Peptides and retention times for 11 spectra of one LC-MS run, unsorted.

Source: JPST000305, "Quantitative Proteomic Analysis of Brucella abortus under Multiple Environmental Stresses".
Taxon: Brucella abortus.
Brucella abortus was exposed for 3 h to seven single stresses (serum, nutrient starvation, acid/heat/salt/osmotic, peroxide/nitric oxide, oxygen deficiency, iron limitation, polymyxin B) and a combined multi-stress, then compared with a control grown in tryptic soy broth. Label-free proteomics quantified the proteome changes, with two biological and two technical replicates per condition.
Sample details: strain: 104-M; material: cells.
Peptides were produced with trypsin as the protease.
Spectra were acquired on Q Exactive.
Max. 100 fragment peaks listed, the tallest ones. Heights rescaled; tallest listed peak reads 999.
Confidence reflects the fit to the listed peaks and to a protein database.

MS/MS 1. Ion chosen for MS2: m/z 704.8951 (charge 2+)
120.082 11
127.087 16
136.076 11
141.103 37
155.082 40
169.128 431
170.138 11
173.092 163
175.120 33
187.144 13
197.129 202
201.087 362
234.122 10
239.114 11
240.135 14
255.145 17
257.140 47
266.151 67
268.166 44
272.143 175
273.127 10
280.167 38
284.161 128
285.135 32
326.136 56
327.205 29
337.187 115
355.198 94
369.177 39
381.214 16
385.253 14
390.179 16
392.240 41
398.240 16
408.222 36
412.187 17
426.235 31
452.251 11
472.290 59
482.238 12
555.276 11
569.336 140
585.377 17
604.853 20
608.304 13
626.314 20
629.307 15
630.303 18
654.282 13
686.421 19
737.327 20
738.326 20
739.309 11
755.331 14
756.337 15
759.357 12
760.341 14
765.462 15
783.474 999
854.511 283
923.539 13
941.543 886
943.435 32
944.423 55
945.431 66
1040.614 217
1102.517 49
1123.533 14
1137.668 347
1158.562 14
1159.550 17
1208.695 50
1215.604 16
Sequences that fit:
1. AEAPVSAPTISLPR - 99%
Ion assignments: 173.092 (a2) | 175.120 (y1) | 197.129 (internal PV) | 201.087 (b2) | 255.145 (y2-NH3) | 266.151 (internal PVS-H2O) | 268.166 (internal APV) | 284.161 (internal PVS) | 355.198 (internal APVS) | 369.177 (b4) | 385.253 (y3) | 392.240 (y7^2) | 452.251 (internal PVSAP) | 472.290 (y4) | 555.276 (b6) | 569.336 (y11^2) | 585.377 (y5) | 604.853 (y12^2) | 608.304 (b7-H2O) | 626.314 (b7) | 686.421 (y6) | 765.462 (y7-H2O) | 783.474 (y7) | 854.511 (y8) | 923.539 (y9-H2O) | 941.543 (y9) | 1040.614 (y10) | 1137.668 (y11) | 1208.695 (y12)
Probable second peptide in the scan: THTQDATPVTLGQEFSGYR/3 at m/z 703.34, with 239.114 (b2) | 482.238 (y4) | 629.307 (y5) | 654.282 (b6) | 755.331 (b7)
RT: 50.0 min

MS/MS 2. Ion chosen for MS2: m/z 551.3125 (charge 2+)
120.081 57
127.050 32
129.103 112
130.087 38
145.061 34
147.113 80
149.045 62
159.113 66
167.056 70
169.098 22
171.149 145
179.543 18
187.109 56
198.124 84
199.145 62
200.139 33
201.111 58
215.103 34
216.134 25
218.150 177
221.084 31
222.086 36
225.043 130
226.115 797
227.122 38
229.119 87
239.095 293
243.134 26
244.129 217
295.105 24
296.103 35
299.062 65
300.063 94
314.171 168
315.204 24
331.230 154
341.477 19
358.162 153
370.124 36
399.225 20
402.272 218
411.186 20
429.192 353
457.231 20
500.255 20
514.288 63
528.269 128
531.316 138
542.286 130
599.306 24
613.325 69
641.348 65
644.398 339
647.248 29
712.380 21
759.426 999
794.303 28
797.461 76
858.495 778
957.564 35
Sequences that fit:
1. GSVVDLEALAK - 99%
Ion assignments: 127.050 (b2-H2O) | 129.103 (y1-H2O) | 130.087 (y1-NH3) | 145.061 (b2) | 147.113 (y1) | 159.113 (internal SV-CO) | 169.098 (internal SV-H2O) | 171.149 (internal VV-CO) | 187.109 (internal SV) | 199.145 (internal VV) | 200.139 (y2-H2O) | 215.103 (internal VD) | 216.134 (a3) | 218.150 (y2) | 229.119 (internal DL) | 243.134 (internal LE) | 244.129 (b3) | 314.171 (internal VVD) | 358.162 (internal DLE) | 402.272 (y4) | 457.231 (internal VDLE) | 514.288 (y5-NH3) | 531.316 (y5) | 644.398 (y6) | 759.426 (y7) | 858.495 (y8) | 957.564 (y9)
RT: 53.7 min

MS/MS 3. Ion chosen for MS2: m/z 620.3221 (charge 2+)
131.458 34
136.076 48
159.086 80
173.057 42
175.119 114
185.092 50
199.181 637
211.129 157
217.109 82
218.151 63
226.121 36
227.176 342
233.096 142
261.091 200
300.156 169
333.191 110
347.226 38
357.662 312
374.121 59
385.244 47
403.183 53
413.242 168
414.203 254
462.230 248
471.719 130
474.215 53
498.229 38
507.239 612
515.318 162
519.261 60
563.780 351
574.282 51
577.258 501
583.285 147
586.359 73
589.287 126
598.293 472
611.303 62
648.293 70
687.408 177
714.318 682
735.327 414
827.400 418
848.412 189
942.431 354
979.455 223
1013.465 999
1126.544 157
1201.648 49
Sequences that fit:
1. ILADLHDETGR - 99%
Ion assignments: 175.119 (y1) | 199.181 (a2) | 227.176 (b2) | 300.156 (internal LAD) | 333.191 (y3) | 357.662 (y6^2) | 385.244 (a4) | 413.242 (b4) | 414.203 (y7^2) | 462.230 (y4) | 471.719 (y8^2) | 498.229 (y9-H2O^2) | 507.239 (y9^2) | 563.780 (y10^2) | 577.258 (y5) | 714.318 (y6) | 827.400 (y7) | 942.431 (y8) | 1013.465 (y9) | 1126.544 (y10)
RT: 31.1 min

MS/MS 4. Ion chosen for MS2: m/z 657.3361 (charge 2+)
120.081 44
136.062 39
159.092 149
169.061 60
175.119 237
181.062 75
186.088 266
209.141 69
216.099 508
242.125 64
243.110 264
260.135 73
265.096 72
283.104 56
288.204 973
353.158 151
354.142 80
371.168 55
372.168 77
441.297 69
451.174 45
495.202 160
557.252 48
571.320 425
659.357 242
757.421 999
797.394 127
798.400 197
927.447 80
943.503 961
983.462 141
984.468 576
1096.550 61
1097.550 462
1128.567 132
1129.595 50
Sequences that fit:
1. ANGQWVSPADIR - 99%
Ion assignments: 159.092 (W immonium) | 169.061 (b2-NH3) | 175.119 (y1) | 186.088 (b2) | 243.110 (b3) | 288.204 (y2) | 353.158 (b4-H2O) | 354.142 (b4-NH3) | 371.168 (b4) | 372.168 (internal GQW) | 557.252 (b5) | 571.320 (y5) | 757.421 (y7) | 943.503 (y8)
RT: 44.8 min

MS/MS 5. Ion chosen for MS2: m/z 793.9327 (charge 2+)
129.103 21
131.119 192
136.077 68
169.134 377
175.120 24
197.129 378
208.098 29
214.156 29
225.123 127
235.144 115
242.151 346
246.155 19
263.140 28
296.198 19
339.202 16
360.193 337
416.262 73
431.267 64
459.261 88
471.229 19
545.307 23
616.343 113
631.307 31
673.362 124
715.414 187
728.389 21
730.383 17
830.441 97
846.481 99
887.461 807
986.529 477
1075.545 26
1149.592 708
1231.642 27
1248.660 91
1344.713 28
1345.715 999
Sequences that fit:
1. LQPVYVGDVAEAVAR - 99%
Ion assignments: 136.077 (Y immonium) | 169.134 (internal PV-CO) | 175.120 (y1) | 197.129 (internal PV) | 214.156 (a2) | 225.123 (b2-NH3) | 235.144 (internal VY-CO) | 242.151 (b2) | 246.155 (y2) | 263.140 (internal VY) | 339.202 (b3) | 360.193 (internal PVY) | 416.262 (y4) | 459.261 (internal PVYV) | 545.307 (y5) | 616.343 (y6) | 631.307 (internal PVYVGD) | 673.362 (y13^2) | 715.414 (y7) | 728.389 (y14-H2O^2) | 830.441 (y8) | 887.461 (y9) | 986.529 (y10) | 1149.592 (y11) | 1231.642 (y12-NH3) | 1248.660 (y12) | 1345.715 (y13)
RT: 57.5 min

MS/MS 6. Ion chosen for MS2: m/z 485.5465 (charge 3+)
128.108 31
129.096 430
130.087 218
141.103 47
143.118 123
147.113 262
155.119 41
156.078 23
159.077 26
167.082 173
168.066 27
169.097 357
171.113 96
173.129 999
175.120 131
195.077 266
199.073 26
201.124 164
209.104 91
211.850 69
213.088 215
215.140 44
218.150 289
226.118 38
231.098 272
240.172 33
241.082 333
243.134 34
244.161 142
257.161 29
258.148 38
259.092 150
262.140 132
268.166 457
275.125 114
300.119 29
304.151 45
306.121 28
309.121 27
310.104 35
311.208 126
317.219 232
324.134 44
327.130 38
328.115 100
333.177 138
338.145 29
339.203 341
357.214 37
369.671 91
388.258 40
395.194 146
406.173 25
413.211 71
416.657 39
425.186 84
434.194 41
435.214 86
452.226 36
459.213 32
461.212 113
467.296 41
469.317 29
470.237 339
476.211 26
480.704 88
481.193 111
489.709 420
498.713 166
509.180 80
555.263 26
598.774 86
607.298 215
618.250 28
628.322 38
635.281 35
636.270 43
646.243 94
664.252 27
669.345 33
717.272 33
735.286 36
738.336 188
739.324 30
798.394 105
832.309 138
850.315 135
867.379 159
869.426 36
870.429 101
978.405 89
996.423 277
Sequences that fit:
1. EESIEEMHHADK - 99%
Ion assignments: 130.087 (y1-NH3) | 147.113 (y1) | 231.098 (a2) | 241.082 (b2-H2O) | 259.092 (b2) | 262.140 (y2) | 304.151 (y5^2) | 324.134 (internal HAD) | 328.115 (b3-H2O) | 333.177 (y3) | 369.671 (y6^2) | 425.186 (y7-H2O^2) | 434.194 (y7^2) | 452.226 (y4-H2O) | 459.213 (b4) | 470.237 (y4) | 489.709 (y8-H2O^2) | 498.713 (y8^2) | 555.263 (y9^2) | 598.774 (y10^2) | 607.298 (y5) | 738.336 (y6) | 867.379 (y7) | 978.405 (y8-H2O) | 996.423 (y8)
RT: 16.2 min

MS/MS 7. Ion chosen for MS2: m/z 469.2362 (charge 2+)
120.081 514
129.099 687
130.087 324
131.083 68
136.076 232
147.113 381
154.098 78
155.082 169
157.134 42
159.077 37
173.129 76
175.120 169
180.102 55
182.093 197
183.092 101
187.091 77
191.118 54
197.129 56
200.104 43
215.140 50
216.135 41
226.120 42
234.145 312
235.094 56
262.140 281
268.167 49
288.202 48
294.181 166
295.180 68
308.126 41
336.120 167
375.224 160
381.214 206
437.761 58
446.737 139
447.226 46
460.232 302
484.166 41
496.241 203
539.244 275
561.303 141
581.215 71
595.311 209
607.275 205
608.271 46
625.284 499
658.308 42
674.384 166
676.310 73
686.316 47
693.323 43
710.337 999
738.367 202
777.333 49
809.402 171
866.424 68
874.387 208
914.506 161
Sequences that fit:
1. QAIEDFSK - 99%
Ion assignments: 120.081 (F immonium) | 130.087 (y1-NH3) | 147.113 (y1) | 182.093 (b2-H2O) | 200.104 (b2) | 216.135 (y2-H2O) | 234.145 (y2) | 295.180 (b3-H2O) | 381.214 (y3) | 460.232 (p-H2O^2) | 496.241 (y4) | 539.244 (b5-H2O) | 607.275 (y5-H2O) | 625.284 (y5) | 686.316 (b6-H2O) | 738.367 (y6) | 809.402 (y7)
RT: 29.1 min

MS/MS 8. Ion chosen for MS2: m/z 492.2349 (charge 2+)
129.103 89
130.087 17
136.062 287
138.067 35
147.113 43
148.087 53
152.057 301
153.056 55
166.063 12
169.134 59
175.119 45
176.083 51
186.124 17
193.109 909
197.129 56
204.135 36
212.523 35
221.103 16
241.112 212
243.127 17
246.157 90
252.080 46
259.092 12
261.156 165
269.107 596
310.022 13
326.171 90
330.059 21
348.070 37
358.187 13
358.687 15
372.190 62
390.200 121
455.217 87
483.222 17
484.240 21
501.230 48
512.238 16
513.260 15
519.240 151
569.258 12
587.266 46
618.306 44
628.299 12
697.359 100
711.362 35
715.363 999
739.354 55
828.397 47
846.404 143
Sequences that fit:
1. HMPVEEGGK - 99%
Ion assignments: 129.103 (y1-H2O) | 130.087 (y1-NH3) | 147.113 (y1) | 169.134 (internal PV-CO) | 186.124 (y2-H2O) | 197.129 (internal PV) | 204.135 (y2) | 241.112 (a2) | 259.092 (internal EE) | 261.156 (y3) | 269.107 (b2) | 326.171 (internal PVE) | 358.187 (y7^2) | 372.190 (y4-H2O) | 390.200 (y4) | 455.217 (internal PVEE) | 501.230 (y5-H2O) | 512.238 (internal PVEEG) | 519.240 (y5) | 569.258 (internal PVEEGG) | 618.306 (y6) | 697.359 (y7-H2O) | 715.363 (y7) | 828.397 (y8-H2O) | 846.404 (y8)
RT: 14.8 min

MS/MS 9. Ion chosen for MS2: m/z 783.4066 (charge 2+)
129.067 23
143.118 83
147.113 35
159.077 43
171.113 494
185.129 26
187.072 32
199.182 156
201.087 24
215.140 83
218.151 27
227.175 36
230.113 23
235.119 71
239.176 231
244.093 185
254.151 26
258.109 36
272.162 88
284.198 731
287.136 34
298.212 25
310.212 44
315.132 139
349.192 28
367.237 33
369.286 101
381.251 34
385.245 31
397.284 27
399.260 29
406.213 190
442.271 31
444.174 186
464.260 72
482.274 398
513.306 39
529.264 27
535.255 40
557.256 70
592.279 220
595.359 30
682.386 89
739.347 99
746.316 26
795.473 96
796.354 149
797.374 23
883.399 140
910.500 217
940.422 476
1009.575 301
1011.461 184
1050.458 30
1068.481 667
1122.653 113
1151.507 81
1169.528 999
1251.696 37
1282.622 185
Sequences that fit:
1. VALITGAGSGFGEGMAK - 99%
Ion assignments: 129.067 (internal GA) | 143.118 (a2) | 147.113 (y1) | 159.077 (internal TG) | 171.113 (b2) | 185.129 (internal AL) | 199.182 (internal LI-CO) | 215.140 (internal IT) | 218.151 (y2) | 227.175 (internal LI) | 230.113 (internal TGA) | 254.151 (internal ITG-H2O) | 272.162 (internal ITG) | 284.198 (b3) | 287.136 (internal TGAG) | 298.212 (internal ALI) | 349.192 (y3) | 369.286 (a4) | 385.245 (internal LITG) | 397.284 (b4) | 399.260 (internal ALIT) | 406.213 (y4) | 535.255 (y5) | 592.279 (y6) | 739.347 (y7) | 883.399 (y9) | 940.422 (y10) | 1011.461 (y11) | 1068.481 (y12) | 1169.528 (y13) | 1282.622 (y14)
Probable second peptide in the scan: DAGAEIVDISLPHTK/2 at m/z 783.41, with 187.072 (b2) | 244.093 (b3) | 315.132 (b4) | 444.174 (b5) | 482.274 (y4) | 557.256 (b6) | 595.359 (y5) | 682.386 (y6) | 795.473 (y7) | 910.500 (y8) | 1009.575 (y9) | 1122.653 (y10) | 1251.696 (y11)
RT: 52.2 min

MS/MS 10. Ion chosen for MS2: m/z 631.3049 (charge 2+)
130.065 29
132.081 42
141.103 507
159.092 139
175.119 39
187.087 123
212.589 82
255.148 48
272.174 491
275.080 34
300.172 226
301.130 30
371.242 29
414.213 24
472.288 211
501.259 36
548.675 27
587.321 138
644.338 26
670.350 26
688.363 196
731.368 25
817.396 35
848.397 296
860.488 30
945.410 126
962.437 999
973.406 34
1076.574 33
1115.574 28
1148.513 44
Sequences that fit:
1. LWNC[+57.0215]TDTVPR - 99%
Ion assignments: 159.092 (W immonium) | 175.119 (y1) | 255.148 (y2-NH3) | 272.174 (y2) | 275.080 (internal NC[+57.0215]) | 300.172 (b2) | 301.130 (internal WN) | 371.242 (y3) | 414.213 (b3) | 472.288 (y4) | 587.321 (y5) | 670.350 (y6-H2O) | 688.363 (y6) | 848.397 (y7) | 945.410 (y8-NH3) | 962.437 (y8) | 973.406 (b8-NH3) | 1148.513 (y9)
RT: 40.0 min

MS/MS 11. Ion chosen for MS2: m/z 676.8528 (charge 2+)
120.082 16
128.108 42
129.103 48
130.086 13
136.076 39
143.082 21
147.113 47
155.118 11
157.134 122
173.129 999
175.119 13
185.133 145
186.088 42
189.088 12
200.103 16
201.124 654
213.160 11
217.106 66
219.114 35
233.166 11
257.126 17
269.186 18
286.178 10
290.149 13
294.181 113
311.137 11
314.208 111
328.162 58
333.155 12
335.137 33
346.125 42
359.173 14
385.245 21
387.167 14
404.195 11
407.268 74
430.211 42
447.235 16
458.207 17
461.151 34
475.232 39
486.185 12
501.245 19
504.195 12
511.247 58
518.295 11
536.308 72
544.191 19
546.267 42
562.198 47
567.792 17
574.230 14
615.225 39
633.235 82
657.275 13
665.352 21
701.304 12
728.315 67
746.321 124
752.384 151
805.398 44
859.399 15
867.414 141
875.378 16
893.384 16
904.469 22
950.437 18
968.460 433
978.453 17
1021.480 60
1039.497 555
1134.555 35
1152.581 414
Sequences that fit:
1. TVIATDSEEIFK - 99%
Ion assignments: 120.082 (F immonium) | 129.103 (y1-H2O) | 130.086 (y1-NH3) | 147.113 (y1) | 173.129 (a2) | 201.124 (b2) | 213.160 (internal VI) | 286.178 (internal IAT) | 294.181 (y2) | 314.208 (b3) | 346.125 (internal SEE) | 385.245 (b4) | 407.268 (y3) | 461.151 (internal DSEE) | 511.247 (y9-H2O^2) | 518.295 (y4-H2O) | 536.308 (y4) | 567.792 (y10-H2O^2) | 665.352 (y5) | 752.384 (y6) | 867.414 (y7) | 968.460 (y8) | 1021.480 (y9-H2O) | 1039.497 (y9) | 1152.581 (y10)
RT: 49.8 min